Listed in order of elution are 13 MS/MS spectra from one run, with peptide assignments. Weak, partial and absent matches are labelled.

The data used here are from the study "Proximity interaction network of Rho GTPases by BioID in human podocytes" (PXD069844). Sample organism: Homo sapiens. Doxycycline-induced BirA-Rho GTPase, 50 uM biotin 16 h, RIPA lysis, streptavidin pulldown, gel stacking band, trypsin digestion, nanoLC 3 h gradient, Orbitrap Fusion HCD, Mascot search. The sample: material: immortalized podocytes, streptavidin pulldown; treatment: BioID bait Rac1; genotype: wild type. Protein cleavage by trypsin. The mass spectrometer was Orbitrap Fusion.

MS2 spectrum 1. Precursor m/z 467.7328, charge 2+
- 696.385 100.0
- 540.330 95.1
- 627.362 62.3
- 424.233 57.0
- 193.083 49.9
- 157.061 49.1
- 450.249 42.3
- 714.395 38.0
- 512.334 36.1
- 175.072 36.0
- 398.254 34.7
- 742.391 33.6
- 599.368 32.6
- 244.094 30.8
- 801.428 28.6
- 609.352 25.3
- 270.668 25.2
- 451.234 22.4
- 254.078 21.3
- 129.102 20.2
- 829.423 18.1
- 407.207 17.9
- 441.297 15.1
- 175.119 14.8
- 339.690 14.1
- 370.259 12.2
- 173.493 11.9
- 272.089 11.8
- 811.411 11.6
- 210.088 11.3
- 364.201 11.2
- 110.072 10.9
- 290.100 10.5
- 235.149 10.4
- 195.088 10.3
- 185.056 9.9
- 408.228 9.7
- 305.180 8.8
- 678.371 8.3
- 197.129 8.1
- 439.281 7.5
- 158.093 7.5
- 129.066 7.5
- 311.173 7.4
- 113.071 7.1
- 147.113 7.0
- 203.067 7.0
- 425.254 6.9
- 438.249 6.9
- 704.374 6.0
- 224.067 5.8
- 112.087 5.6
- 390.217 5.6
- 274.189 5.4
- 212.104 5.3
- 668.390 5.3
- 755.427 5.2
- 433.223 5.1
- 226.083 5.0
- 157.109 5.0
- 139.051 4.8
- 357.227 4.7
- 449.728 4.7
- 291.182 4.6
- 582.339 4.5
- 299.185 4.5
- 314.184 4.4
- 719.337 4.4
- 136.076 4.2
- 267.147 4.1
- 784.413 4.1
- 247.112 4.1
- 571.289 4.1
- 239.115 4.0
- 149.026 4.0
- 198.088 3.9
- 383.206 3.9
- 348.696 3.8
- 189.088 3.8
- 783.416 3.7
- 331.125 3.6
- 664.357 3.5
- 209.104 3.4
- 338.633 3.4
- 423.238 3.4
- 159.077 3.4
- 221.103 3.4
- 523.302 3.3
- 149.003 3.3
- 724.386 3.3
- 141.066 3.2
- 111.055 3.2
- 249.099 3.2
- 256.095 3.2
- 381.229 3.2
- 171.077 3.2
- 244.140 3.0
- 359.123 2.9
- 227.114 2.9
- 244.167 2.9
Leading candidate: RAAVAASS[Formyl]SS - 60%; alternatively RAAVAASSS[Formyl]S - 15%; alternatively RAAVAASSSS[Formyl] - 10%
Protein's organism: Homo sapiens
Observed mass: 933.451 Da
Peak annotations for the leading candidate: 112.087 (imm(R-NH3)); 175.072 (y2-H2O); 193.083 (y2); 235.149 (b5²⁺); 270.668 (b6²⁺); 290.100 (y3-H2O); 299.185 (b3); 305.180 (b7-H2O²⁺); 314.184 (b7²⁺); 370.259 (a4); 381.229 (b4-NH3); 398.254 (b4); 512.334 (a6); 523.302 (b6-NH3); 540.330 (b6); 599.368 (a7); 609.352 (b7-H2O); 627.362 (b7); 714.395 (a8); 742.391 (b8); 801.428 (a9); 811.411 (b9-H2O); 829.423 (b9)

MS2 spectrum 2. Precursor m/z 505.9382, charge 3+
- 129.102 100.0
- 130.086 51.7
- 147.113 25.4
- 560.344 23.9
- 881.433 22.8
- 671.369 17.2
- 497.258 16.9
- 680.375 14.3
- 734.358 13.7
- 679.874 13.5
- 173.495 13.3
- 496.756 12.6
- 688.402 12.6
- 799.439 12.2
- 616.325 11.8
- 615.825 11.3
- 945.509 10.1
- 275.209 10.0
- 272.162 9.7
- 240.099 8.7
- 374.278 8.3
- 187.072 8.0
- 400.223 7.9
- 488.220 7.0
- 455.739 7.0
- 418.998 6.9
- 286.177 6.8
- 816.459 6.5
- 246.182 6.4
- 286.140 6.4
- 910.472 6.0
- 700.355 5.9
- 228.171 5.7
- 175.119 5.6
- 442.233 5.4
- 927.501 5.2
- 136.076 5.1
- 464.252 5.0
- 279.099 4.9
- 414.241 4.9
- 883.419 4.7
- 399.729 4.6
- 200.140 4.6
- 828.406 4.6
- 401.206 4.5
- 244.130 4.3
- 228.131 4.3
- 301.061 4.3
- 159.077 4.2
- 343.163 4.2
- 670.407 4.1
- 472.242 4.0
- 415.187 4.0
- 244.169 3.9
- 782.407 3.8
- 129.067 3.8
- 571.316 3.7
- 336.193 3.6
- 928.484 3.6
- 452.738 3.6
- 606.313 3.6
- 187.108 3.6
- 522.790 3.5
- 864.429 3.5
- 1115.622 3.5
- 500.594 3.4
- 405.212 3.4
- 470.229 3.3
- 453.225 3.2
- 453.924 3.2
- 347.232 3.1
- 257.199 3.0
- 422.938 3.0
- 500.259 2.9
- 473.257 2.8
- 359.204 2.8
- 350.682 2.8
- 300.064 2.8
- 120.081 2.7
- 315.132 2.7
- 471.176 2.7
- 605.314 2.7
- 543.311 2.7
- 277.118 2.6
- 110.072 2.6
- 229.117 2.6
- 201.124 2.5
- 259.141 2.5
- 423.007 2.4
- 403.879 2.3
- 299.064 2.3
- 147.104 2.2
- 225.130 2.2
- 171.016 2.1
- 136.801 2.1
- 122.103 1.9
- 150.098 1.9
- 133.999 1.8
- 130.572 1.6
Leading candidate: VK[Carboxymethyl]DAVEQQGEVKK - 60%
Observed mass: 1514.793 Da
Peak annotations: 129.102 (y1-H2O); 130.086 (y1-NH3); 147.113 (y1); 257.199 (y2-H2O); 272.162 (y5-NH3²⁺); 275.209 (y2); 286.140 (int. DAV); 286.177 (b2); 315.132 (int. QGE); 336.193 (y6-NH3²⁺); 350.682 (b6²⁺); 374.278 (y3); 399.729 (y7-H2O²⁺); 400.223 (y7-NH3²⁺); 401.206 (b3); 415.187 (int. DAVE); 464.252 (y8-H2O²⁺); 470.229 (b8-NH3²⁺); 472.242 (b4); 473.257 (y8²⁺); 500.259 (p-NH3³⁺); 500.594 (p-NH3³⁺ 13C); 522.790 (y9²⁺); 543.311 (y5-NH3); 560.344 (y5); 571.316 (b5); 615.825 (y11²⁺); 616.325 (y11²⁺ 13C); 671.369 (y6-NH3); 688.402 (y6); 700.355 (b6); 799.439 (y7-NH3); 816.459 (y7); 828.406 (b7); 927.501 (y8-H2O); 928.484 (y8-NH3); 945.509 (y8); 1115.622 (y10)

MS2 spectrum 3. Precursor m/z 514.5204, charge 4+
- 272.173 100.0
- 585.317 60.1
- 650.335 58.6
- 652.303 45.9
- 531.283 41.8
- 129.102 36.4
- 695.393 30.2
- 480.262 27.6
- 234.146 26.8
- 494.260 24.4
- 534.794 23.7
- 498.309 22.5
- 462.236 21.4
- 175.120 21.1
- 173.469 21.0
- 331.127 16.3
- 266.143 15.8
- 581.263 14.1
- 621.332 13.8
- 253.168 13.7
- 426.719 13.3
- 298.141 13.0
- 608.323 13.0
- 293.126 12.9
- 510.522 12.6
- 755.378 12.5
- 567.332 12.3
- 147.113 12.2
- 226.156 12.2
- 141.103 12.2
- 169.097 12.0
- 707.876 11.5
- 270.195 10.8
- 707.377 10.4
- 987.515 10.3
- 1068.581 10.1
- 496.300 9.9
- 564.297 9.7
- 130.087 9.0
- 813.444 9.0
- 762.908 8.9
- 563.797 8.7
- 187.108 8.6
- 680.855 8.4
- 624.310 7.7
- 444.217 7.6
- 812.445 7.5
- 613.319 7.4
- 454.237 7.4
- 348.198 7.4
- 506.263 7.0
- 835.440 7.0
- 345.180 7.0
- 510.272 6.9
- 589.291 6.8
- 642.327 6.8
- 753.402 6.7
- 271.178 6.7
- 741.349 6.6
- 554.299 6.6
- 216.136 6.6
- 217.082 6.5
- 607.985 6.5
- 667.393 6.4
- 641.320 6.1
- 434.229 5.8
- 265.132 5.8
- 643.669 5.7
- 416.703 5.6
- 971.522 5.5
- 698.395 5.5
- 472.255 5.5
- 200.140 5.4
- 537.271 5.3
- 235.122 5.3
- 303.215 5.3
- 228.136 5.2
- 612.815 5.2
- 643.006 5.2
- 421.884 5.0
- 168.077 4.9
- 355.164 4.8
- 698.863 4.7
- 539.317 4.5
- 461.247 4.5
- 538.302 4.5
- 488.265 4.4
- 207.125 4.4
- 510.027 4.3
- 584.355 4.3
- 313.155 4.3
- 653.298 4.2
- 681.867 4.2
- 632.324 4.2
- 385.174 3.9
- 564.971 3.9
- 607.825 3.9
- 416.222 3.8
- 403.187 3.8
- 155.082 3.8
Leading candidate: unidentified
Observed mass: 2054.052 Da

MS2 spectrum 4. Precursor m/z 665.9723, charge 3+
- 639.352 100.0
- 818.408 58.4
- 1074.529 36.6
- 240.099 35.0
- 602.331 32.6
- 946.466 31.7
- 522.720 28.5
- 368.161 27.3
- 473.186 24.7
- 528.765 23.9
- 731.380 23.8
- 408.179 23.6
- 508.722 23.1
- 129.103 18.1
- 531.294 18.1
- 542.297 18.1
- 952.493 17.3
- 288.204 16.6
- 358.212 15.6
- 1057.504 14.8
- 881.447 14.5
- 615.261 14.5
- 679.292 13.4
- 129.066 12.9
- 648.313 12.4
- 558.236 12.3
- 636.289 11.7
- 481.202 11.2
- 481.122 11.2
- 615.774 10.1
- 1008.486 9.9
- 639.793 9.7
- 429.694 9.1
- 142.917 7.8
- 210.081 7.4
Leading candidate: ADHRSS[Phospho]PNVANQPPSPGGK - 70%; alternatively ADHRS[Phospho]SPNVANQPPSPGGK - 15%
Protein's organism: Homo sapiens
Observed mass: 1994.895 Da
Peak annotations for the leading candidate: 129.103 (y1-H2O); 358.212 (y4); 473.186 (b8²⁺); 522.720 (b9²⁺); 542.297 (y6); 558.236 (b10²⁺); 615.261 (b11²⁺); 636.289 (b6-H3PO4); 639.352 (y7); 679.292 (b12²⁺); 881.447 (y9); 952.493 (y10)

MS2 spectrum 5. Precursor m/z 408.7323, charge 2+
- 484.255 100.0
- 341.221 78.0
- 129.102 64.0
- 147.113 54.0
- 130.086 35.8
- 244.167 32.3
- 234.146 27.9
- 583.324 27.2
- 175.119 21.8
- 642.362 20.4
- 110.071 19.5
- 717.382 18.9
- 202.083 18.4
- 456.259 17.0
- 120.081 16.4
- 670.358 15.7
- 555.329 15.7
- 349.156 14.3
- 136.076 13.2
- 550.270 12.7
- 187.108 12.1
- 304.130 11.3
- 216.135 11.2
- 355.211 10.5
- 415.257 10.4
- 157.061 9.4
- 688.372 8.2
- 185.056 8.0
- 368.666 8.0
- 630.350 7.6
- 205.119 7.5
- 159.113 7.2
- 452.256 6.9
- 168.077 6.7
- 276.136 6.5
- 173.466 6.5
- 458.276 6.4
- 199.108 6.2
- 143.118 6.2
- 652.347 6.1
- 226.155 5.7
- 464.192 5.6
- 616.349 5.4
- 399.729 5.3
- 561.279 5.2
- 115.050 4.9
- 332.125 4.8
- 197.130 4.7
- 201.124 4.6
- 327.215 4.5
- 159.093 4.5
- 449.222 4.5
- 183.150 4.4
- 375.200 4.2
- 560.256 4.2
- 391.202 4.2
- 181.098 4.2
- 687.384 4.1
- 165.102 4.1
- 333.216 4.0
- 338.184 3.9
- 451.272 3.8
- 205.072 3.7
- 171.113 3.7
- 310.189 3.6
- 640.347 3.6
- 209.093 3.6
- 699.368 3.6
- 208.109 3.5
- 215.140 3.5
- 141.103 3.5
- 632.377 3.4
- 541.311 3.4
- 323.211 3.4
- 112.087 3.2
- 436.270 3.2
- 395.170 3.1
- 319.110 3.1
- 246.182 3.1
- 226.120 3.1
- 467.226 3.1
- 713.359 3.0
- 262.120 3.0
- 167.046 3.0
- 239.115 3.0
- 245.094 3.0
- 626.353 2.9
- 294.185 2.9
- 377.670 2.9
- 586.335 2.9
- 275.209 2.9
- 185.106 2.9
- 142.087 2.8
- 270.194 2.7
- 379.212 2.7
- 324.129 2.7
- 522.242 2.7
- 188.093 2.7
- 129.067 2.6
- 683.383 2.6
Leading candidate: [Formyl]-RGLEVSK - 85%
Mods: formylation on the N-terminus
Calculated mass: 815.4501 Da
Protein's organism: Homo sapiens
Observed mass: 815.450 Da
Peak annotations: 112.087 (imm(R-NH3)); 129.102 (y1-H2O); 130.086 (y1-NH3); 147.113 (y1); 185.106 (b1); 216.135 (y2-H2O); 234.146 (y2); 327.215 (a3); 333.216 (y3); 338.184 (b3-NH3); 355.211 (b3); 399.729 (p-H2O²⁺); 456.259 (a4); 467.226 (b4-NH3); 484.255 (b4); 555.329 (a5); 583.324 (b5); 642.362 (a6); 652.347 (b6-H2O); 670.358 (b6)

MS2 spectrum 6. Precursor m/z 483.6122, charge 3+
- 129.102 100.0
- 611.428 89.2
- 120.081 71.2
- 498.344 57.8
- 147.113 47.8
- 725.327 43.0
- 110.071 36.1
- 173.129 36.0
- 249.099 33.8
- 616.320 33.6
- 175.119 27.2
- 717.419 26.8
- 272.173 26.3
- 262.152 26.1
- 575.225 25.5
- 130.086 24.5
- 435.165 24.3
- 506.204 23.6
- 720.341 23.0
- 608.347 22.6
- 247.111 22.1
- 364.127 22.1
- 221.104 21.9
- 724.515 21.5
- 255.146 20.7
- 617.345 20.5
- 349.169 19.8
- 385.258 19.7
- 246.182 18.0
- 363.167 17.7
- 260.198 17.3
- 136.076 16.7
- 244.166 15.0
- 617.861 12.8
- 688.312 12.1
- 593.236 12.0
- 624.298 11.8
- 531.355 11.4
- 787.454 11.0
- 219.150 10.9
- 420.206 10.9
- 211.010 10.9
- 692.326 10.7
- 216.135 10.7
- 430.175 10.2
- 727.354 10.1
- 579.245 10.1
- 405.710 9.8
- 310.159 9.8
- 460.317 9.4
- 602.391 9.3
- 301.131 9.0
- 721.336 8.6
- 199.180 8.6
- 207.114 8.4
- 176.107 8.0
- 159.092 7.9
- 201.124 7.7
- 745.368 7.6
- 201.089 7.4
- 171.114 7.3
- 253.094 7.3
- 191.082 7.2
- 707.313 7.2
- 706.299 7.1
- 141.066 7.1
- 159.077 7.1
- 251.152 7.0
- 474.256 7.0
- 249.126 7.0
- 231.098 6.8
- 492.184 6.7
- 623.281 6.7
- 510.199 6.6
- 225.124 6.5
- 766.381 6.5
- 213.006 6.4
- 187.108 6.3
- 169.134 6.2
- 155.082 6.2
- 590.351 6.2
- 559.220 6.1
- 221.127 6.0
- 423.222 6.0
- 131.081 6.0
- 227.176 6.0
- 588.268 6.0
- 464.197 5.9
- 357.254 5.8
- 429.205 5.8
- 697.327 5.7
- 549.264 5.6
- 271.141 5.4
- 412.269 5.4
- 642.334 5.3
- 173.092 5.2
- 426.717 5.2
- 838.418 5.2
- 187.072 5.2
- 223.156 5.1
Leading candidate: SKEQDHIIIIPR - 99%
Mods: none
Calculated mass: 1447.8147 Da
Protein's organism: Homo sapiens
Observed mass: 1447.815 Da
Peak annotations: 110.071 (imm(H)); 173.092 (b3²⁺); 175.119 (y1); 216.135 (b2); 255.146 (y2-NH3); 272.173 (y2); 363.167 (b6²⁺); 385.258 (y3); 498.344 (y4); 510.199 (int. EQDH); 588.268 (b5); 608.347 (y10-H2O²⁺); 611.428 (y5); 617.345 (y10²⁺); 697.327 (a6); 707.313 (b6-H2O); 724.515 (y6); 725.327 (b6); 838.418 (b7)

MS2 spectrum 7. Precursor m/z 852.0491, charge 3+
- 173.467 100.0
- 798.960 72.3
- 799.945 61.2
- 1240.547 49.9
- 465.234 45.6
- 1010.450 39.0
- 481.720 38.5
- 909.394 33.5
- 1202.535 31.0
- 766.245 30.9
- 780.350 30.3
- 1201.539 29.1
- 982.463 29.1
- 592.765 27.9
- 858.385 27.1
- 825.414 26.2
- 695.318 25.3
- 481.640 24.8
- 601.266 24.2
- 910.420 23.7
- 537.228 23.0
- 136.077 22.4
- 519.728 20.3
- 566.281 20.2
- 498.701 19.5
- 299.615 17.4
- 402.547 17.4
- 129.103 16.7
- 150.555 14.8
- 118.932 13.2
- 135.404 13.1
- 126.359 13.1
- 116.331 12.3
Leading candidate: no reliable match
Observed mass: 2553.125 Da

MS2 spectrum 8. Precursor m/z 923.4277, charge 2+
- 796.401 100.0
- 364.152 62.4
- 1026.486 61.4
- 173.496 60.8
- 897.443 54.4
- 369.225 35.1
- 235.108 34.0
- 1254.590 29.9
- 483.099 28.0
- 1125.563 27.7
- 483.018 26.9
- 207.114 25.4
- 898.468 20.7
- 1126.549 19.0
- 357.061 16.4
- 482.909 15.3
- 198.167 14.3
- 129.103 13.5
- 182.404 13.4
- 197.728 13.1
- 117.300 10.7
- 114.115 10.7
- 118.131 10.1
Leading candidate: SFEVEEVETPNS[Formyl]TPPR - 65%; alternatively SFEVEEVETPNST[Formyl]PPR - 25%
Protein's organism: Homo sapiens
Observed mass: 1844.841 Da
Peak annotations for the leading candidate: 207.114 (a2); 235.108 (b2); 364.152 (b3); 369.225 (y3); 796.401 (y7); 897.443 (y8); 1026.486 (y9); 1125.563 (y10); 1254.590 (y11)

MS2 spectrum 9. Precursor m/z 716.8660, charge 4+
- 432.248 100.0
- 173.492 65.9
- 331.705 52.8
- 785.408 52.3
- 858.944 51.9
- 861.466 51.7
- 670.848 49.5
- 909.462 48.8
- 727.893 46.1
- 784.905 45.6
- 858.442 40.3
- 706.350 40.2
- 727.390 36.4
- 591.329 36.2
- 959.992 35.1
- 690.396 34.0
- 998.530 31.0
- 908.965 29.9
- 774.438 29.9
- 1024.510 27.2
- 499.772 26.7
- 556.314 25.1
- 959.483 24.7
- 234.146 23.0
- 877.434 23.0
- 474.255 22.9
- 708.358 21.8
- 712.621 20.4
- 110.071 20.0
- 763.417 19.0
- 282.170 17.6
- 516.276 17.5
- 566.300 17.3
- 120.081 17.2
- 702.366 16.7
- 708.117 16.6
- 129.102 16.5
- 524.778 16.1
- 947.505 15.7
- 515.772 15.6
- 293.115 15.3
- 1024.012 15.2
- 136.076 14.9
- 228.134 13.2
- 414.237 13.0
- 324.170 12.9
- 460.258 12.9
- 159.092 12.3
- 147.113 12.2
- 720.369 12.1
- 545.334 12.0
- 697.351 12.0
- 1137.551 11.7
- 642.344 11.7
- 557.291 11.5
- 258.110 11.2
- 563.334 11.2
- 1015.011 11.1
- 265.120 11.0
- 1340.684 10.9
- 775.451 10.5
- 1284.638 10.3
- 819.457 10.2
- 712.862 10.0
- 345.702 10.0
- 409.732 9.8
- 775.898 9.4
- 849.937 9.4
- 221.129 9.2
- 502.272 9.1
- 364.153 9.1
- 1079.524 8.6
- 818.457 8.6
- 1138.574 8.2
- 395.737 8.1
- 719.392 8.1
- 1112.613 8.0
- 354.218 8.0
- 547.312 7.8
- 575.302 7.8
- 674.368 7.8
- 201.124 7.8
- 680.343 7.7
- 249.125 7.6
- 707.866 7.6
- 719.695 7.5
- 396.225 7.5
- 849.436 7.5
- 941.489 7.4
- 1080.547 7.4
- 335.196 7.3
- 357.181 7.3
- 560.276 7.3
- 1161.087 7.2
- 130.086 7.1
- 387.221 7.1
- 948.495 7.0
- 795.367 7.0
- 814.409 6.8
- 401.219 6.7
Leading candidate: HK[Carboxymethyl]PGIVQETTFDLGGDIHSGTALPTSK - 75%
Observed mass: 2863.435 Da
Peak annotations: 110.071 (imm(H)); 120.081 (imm(F)); 129.102 (y1-H2O); 130.086 (y1-NH3); 147.113 (y1); 159.092 (y3-H2O²⁺); 221.129 (int. TF-CO); 228.134 (int. VQ); 234.146 (y2); 249.125 (int. TF); 258.110 (int. QE); 324.170 (b2); 335.196 (y3); 345.702 (b6²⁺); 357.181 (int. VQE); 364.153 (int. TFD); 401.219 (b7-NH3²⁺); 409.732 (b7²⁺); 414.237 (y4-H2O); 432.248 (y4); 474.255 (b8²⁺); 499.772 (y10²⁺); 515.772 (b9-H2O²⁺); 516.276 (b9-H2O²⁺ 13C); 524.778 (b9²⁺); 545.334 (y5); 547.312 (y11-H2O²⁺); 556.314 (y11²⁺); 563.334 (a5); 566.300 (b10-H2O²⁺); 575.302 (b10²⁺); 591.329 (b5); 642.344 (y13²⁺); 670.848 (y14²⁺); 690.396 (b6); 697.351 (b12-H2O²⁺); 706.350 (b12²⁺); 712.621 (p-NH3⁴⁺); 727.390 (y15²⁺); 727.893 (y15²⁺ 13C); 774.438 (y8); 775.898 (y16-H2O²⁺); 784.905 (y16²⁺); 785.408 (y16²⁺ 13C); 818.457 (b7); 849.436 (y17-H2O²⁺); 849.937 (y17-NH3²⁺); 858.442 (y17²⁺); 858.944 (y17²⁺ 13C); 861.466 (y9); 877.434 (b16²⁺); 908.965 (y18²⁺); 909.462 (y18²⁺ 13C); 947.505 (b8); 959.483 (y19²⁺); 959.992 (y19²⁺ 13C); 998.530 (y10); 1015.011 (y20-H2O²⁺); 1024.012 (y20²⁺); 1024.510 (y20²⁺ 13C); 1079.524 (y21-NH3²⁺); 1340.684 (y14)

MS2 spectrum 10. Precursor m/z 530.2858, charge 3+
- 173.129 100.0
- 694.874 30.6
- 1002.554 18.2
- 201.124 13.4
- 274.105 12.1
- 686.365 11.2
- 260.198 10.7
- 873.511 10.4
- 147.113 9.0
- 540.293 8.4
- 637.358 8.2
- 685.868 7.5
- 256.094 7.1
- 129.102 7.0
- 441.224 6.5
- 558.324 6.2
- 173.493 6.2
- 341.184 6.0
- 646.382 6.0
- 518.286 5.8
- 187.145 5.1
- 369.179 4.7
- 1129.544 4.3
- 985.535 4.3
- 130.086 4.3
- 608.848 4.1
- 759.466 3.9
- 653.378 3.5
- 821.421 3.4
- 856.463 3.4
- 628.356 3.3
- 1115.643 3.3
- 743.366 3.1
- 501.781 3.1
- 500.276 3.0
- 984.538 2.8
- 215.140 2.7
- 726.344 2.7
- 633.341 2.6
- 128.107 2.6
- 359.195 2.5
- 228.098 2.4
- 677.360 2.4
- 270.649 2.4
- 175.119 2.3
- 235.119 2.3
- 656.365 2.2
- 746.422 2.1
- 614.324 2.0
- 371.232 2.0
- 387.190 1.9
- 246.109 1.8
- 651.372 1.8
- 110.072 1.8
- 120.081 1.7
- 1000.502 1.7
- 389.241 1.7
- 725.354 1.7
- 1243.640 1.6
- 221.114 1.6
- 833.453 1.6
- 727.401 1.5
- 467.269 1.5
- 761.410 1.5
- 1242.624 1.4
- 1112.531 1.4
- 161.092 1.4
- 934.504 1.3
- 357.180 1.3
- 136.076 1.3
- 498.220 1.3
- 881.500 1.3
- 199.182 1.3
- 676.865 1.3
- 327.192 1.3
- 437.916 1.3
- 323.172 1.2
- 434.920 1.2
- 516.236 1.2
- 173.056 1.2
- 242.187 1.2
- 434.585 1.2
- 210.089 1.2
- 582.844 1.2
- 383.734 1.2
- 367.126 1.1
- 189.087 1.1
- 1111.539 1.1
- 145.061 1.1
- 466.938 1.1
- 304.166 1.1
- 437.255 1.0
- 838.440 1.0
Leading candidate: SLN[Deamidated]GTIENLKEELK - 99%
Mods: deamidation on N3
Calculated mass: 1587.8356 Da
Protein's organism: Homo sapiens
Observed mass: 1587.836 Da
Peak annotations: 129.102 (y1-H2O); 130.086 (y1-NH3); 145.061 (int. N[Deamidated]G-CO); 147.113 (y1); 173.056 (int. N[Deamidated]G); 173.129 (a2); 187.145 (int. TI-CO); 201.124 (b2); 215.140 (int. TI); 242.187 (y2-H2O); 256.094 (int. N[Deamidated]GT-H2O); 260.198 (y2); 274.105 (int. N[Deamidated]GT); 357.180 (int. IEN); 369.179 (int. KEE-H2O); 371.232 (y3-H2O); 387.190 (int. KEE); 389.241 (y3); 437.255 (y7²⁺); 500.276 (y4-H2O); 501.781 (y8²⁺); 518.286 (y4); 558.324 (y9²⁺); 608.848 (y10²⁺); 628.356 (y11-H2O²⁺); 637.358 (y11²⁺); 646.382 (y5); 685.868 (y12-H2O²⁺); 686.365 (y12-NH3²⁺); 694.874 (y12²⁺); 759.466 (y6); 873.511 (y7); 984.538 (y8-H2O); 985.535 (y8-NH3); 1002.554 (y8); 1115.643 (y9)

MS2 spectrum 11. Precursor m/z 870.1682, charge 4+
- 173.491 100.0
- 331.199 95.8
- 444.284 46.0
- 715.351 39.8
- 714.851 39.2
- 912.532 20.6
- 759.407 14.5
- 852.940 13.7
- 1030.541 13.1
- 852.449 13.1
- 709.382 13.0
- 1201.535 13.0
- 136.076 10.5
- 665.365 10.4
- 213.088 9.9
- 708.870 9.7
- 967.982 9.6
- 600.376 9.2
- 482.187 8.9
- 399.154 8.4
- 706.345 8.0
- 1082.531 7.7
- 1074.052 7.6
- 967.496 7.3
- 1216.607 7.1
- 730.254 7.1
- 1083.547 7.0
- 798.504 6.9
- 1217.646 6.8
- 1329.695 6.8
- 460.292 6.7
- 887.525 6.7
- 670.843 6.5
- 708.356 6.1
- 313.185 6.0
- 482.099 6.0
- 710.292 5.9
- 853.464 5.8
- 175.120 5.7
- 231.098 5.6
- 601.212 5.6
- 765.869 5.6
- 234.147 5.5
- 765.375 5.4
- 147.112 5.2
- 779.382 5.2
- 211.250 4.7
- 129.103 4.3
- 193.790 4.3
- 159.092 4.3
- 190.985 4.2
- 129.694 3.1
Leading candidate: VEHNQSYSQAGITETEWTSGSSK[Carboxymethyl]GGPLQALTR - 35%
Observed mass: 3476.644 Da
Peak annotations: 136.076 (imm(Y)); 159.092 (imm(W)); 175.120 (y1); 460.292 (y4); 665.365 (y13²⁺); 708.870 (y14²⁺); 759.407 (y15²⁺); 798.504 (y7); 852.449 (y16²⁺); 912.532 (y9); 967.496 (y18²⁺); 1082.531 (y20²⁺); 1201.535 (b11); 1329.695 (y13)

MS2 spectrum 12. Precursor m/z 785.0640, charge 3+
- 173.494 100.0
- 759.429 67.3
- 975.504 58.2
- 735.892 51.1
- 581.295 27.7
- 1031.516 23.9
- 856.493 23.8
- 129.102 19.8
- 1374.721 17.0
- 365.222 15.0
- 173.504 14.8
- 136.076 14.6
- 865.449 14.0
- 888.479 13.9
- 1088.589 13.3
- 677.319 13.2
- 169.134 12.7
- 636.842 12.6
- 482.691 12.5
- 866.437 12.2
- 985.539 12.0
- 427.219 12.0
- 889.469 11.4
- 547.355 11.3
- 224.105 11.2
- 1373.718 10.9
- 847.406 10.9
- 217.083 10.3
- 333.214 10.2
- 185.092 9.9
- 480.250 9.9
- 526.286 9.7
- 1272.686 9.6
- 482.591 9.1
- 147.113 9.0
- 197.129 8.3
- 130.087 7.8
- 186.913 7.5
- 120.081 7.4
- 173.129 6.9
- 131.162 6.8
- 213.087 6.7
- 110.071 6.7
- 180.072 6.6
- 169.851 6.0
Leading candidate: TDPPAVN[Deamidated]GASLGPSISEPDLTSVK - 90%
Mods: deamidation on N7
Calculated mass: 2352.1697 Da
Protein's organism: Homo sapiens
Observed mass: 2352.170 Da
Peak annotations: 129.102 (y1-H2O); 130.087 (y1-NH3); 147.113 (y1); 217.083 (b2); 333.214 (y3); 365.222 (int. PPAV); 427.219 (int. ISEP); 480.250 (int. PPAVN[Deamidated]); 547.355 (y5); 581.295 (b6); 636.842 (y12²⁺); 759.429 (y7); 888.479 (y8); 975.504 (y9); 1088.589 (y10); 1272.686 (y12)

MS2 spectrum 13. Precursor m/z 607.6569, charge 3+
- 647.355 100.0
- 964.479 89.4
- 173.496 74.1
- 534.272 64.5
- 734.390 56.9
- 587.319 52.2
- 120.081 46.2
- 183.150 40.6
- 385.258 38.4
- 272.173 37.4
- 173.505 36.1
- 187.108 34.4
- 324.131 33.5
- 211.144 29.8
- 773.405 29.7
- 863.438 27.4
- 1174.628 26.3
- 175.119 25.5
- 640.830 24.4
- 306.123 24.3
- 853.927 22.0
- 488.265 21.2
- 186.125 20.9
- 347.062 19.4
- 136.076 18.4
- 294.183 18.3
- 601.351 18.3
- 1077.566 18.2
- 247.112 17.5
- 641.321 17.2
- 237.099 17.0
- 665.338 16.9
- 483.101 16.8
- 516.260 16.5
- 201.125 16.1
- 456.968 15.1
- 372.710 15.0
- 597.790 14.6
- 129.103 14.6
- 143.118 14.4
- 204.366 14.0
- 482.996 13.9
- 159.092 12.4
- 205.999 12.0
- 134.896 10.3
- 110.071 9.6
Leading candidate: [Formyl]-HASPILPITEFSDIPR - 85%
Mods: formylation on the N-terminus
Calculated mass: 1819.9468 Da
Protein's organism: Homo sapiens
Observed mass: 1819.949 Da
Peak annotations: 110.071 (imm(H)); 120.081 (imm(F)); 175.119 (y1); 183.150 (int. PI-CO); 211.144 (int. PI); 237.099 (b2); 272.173 (y2); 306.123 (b3-H2O); 324.131 (b3); 372.710 (b7²⁺); 385.258 (y3); 516.260 (b5-H2O); 534.272 (b5); 587.319 (y5); 647.355 (b6); 734.390 (y6); 863.438 (y7); 964.479 (y8); 1077.566 (y9); 1174.628 (y10)